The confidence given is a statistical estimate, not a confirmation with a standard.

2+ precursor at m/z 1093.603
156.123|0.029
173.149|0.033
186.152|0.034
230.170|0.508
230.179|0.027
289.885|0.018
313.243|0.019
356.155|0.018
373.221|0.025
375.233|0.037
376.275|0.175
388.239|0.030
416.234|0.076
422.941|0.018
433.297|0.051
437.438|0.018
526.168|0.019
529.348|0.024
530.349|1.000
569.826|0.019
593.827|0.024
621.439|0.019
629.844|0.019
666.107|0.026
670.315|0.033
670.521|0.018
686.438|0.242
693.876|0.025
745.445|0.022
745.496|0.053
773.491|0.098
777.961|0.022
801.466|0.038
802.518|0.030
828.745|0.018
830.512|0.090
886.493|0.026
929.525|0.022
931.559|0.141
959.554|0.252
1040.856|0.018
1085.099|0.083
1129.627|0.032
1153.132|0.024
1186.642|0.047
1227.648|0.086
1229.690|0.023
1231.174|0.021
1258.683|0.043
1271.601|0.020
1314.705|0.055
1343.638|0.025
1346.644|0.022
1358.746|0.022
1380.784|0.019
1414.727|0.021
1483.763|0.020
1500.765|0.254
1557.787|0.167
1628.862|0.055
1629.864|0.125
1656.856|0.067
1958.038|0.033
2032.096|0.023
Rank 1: (+229.16)-GEK(+229.16)GEP(+15.99)GGAGADGVPGK(+229.16)
Confidence in the match: 75%
Other candidates: other, 25%
Observed mass: 2185.191 Da
Marked peaks: 230.170 is whole tag, 356.155 is int P(+15.99)GGAG, 376.275 is y1, 388.239 is a2, 416.234 is b2, 433.297 is y2, 530.349 is y3, 593.827 is b8^2, 686.438 is y5, 745.496 is a3, 773.491 is b3, 801.466 is y6, 802.518 is a4, 830.512 is b4, 929.525 is y8, 931.559 is a5, 959.554 is b5, 1085.099 is precursor-NH3^2, 1129.627 is b7, 1186.642 is b8, 1227.648 is y12, 1314.705 is b10, 1500.765 is b12, 1557.787 is b13, 1628.862 is a14, 1656.856 is b14

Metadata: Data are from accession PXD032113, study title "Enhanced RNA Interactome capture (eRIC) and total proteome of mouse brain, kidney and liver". Sample: Mus musculus. Organ cryosections UV-crosslinked (254 nm) or not, lysed, poly(A) RNPs captured on LNA2.T beads and RNase-eluted; SP3 digestion, TMT10plex labelling, high-pH fractionation; nano-LC C18 on Orbitrap Fusion Lumos, positive DDA. Experimental condition: strain: C57BL/6J; genotype: wild type. The peptides result from digestion with trypsin. Measured on Orbitrap Fusion Lumos.